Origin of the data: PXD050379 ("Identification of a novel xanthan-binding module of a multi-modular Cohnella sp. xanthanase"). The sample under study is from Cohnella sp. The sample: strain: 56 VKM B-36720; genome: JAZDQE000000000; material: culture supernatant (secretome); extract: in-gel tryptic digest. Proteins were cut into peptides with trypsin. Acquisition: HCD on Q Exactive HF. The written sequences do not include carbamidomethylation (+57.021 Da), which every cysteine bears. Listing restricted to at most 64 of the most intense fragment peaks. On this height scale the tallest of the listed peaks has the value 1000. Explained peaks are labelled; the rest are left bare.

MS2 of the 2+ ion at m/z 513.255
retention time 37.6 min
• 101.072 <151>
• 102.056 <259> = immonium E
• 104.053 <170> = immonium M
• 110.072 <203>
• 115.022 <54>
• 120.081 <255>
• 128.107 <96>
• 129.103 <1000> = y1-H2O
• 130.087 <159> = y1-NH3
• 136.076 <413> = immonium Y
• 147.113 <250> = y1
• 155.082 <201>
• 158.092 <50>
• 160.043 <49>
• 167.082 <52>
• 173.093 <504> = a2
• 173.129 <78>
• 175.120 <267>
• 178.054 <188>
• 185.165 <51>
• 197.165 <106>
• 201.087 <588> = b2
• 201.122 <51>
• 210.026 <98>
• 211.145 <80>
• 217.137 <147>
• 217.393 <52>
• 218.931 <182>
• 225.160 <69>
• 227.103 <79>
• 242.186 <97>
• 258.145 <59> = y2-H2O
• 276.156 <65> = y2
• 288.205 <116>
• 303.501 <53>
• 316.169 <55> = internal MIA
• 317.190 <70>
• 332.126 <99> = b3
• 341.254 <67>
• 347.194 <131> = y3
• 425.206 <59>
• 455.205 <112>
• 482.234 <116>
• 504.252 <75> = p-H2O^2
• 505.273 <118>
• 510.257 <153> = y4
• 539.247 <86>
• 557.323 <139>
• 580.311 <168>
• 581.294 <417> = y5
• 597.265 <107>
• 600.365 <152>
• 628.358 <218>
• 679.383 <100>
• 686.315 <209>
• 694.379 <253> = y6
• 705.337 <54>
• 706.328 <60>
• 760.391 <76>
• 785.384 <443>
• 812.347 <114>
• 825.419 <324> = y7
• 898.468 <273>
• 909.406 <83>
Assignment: AEMIAYAEK
Estimated confidence: very strong
Elemental formula: C45H72N10O15S
Observed mass: 1024.495 Da
Order taken from the database: A1-E2